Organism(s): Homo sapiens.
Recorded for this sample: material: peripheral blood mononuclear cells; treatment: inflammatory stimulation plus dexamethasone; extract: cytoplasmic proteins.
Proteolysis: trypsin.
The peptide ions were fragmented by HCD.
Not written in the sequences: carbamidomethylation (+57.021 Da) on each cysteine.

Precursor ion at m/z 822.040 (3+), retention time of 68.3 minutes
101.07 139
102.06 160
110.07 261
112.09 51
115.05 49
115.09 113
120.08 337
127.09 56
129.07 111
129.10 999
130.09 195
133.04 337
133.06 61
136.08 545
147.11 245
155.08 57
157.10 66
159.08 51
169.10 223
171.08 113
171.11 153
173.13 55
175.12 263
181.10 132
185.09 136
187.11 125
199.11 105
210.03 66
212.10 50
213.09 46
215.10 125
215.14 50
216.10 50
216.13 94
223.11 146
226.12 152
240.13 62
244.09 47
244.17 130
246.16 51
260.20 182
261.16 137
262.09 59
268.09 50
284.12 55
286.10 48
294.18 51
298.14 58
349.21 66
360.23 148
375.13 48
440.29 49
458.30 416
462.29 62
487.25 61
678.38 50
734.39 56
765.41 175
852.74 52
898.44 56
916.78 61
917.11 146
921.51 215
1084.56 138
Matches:
* VDCTANTN[Deamidated]TCNKYGVSGYPTLK	30%
* VDCTANTNTCN[Deamidated]KYGVSGYPTLK	30%
* VDCTAN[Deamidated]TNTCNKYGVSGYPTLK	30%
Source protein: Protein disulfide-isomerase A3 (PDIA3, P30101)
Position in protein: 83-104
Measured neutral mass: 2463.098 Da
Explained peaks (first sequence): 129.10: y1-H2O | 130.09: y1-NH3 | 133.04: imm C(cam) | 136.08: imm Y | 147.11: y1 | 187.11: a2 | 215.10: b2 | 260.20: y2 | 375.13: b3 | 440.29: y4-H2O | 458.30: y4 | 678.38: y6 | 765.41: y7 | 921.51: y9